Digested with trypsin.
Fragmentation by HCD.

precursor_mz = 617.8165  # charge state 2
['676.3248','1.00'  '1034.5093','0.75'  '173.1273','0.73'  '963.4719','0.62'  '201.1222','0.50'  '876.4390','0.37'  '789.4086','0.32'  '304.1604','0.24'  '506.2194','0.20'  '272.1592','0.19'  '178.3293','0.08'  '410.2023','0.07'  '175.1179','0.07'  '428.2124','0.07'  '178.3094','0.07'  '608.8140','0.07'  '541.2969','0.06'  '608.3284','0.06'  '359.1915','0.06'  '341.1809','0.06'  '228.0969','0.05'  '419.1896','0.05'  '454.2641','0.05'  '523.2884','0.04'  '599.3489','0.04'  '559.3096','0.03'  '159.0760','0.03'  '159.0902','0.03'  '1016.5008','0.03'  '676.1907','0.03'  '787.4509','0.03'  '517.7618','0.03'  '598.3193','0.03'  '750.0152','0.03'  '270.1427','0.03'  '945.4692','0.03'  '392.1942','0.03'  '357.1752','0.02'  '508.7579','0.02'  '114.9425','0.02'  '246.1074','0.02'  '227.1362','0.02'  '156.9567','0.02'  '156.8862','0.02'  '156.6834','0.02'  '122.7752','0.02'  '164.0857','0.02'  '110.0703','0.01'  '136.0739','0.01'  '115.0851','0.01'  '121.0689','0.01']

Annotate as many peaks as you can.
159.0760 [int. AS], 173.1273 [a2], 175.1179 [y1], 201.1222 [b2], 228.0969 [int. ASS-H2O], 246.1074 [int. ASS], 272.1592 [b3], 304.1604 [y2], 341.1809 [b4-H2O], 359.1915 [b4], 419.1896 [y3], 428.2124 [b5-H2O], 506.2194 [y4], 508.7579 [y10-H2O^2], 517.7618 [y10^2], 541.2969 [b6-H2O], 559.3096 [b6], 598.3193 [b7-H2O], 608.8140 [parent-H2O^2], 676.3248 [y6], 789.4086 [y7], 876.4390 [y8], 945.4692 [y9-H2O], 963.4719 [y9], 1016.5008 [y10-H2O], 1034.5093 [y10]

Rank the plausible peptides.
SLASSLGLSDER
Assignment confidence: 99%

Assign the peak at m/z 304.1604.
The ion y2 accounts for m/z 304.1604: the last 2 residues (ER), charge 1+.

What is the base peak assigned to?
The m/z 676.3248 peak is y6, meaning the last 6 residues (GLSDER), charge 1+.

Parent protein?
Midasin (FGENESH: predicted gene_6.433, A0A0K3CGH4, Rhodotorula toruloides), residues 813 to 824 (other genes whose proteins hold it: 1).

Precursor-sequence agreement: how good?
Referenced to the computed m/z of 617.8173, the error is -1.3 ppm.